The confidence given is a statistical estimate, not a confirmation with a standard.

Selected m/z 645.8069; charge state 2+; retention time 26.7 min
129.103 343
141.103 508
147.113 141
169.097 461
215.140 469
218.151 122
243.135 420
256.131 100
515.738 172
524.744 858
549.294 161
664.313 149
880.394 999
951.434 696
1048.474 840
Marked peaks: 129.10 -> y1-H2O, 141.10 -> internal-PA-CO, 147.11 -> y1, 169.10 -> internal-PA, 215.14 -> a2, 243.14 -> b2, 256.13 -> internal-PAS, 515.74 -> y10-H2O++, 524.74 -> y10++, 549.29 -> y5, 664.31 -> y6, 880.39 -> y8, 951.43 -> y9, 1048.47 -> y10
First choice: LEPASEDATETK [secure, 99%]
Error: +0.4 ppm; Matched intensity: 98%; Cleavages seen: 6 of 11; Source protein: UTP--glucose-1-phosphate uridylyltransferase (LOC101263844, A0A3Q7EI60); Residues: 237-248; Organism: Solanum lycopersicum; Precursor neutral mass: 1289.599 Da; Residues the ladder does not order: L1-E2, S5-E6, A8-T11

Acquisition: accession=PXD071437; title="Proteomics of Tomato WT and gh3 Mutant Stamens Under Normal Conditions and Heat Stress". The origin of the sample is Solanum lycopersicum. Stamens ground, lysed in SDT buffer, FASP tryptic digestion, nano-UPLC coupled to Q Exactive Plus orbitrap mass spectrometer. Sample conditions: strain: Micro-Tom; material: stamens from 10 mm floral buds. Cleaved with trypsin.